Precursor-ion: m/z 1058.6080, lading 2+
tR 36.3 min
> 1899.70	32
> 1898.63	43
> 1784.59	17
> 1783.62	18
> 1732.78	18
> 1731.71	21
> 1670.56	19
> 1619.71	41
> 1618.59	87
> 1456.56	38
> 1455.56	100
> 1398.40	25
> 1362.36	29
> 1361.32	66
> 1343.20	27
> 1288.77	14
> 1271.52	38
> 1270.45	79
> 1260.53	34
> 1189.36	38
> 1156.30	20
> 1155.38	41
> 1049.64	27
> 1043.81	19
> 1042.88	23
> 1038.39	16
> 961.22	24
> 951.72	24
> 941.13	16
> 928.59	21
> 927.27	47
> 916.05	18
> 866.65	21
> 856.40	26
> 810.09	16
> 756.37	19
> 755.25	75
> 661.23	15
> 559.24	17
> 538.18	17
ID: LTAVIYGKDVEATPVLLDAK, probability 99%
PTMs: none | Elemental formula: C97H162N22O30 | Mass error: +8.8 ppm | Cleavages seen: 14 of 19 | Organism: Trichococcus patagoniensis
Annotation:
y5	559.24
b6	661.23
y7	755.25
y7 isotope	756.37
y15 2+	810.09
y8	856.40
y16 2+	866.65
y17 2+	916.05
y9	927.27
y18 2+	951.72
b9	961.22
y10-H2O	1038.39
parent-H2O 2+	1049.64
y11	1155.38
y11 isotope	1156.30
b11	1189.36
b12	1260.53
y12	1270.45
y12 isotope	1271.52
y13	1398.40
y14	1455.56
y14 isotope	1456.56
y15	1618.59
y15 isotope	1619.71
b16	1670.56
y16	1731.71
y16 isotope	1732.78
b17	1783.62
b17 isotope	1784.59

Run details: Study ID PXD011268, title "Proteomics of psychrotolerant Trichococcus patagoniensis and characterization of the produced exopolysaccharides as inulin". Sample source (organism): Trichococcus patagoniensis. The digest was prepared with trypsin. Note that the data were acquired on LTQ Orbitrap with CID fragmentation. The fragment scans are low resolution (about ±0.5 m/z).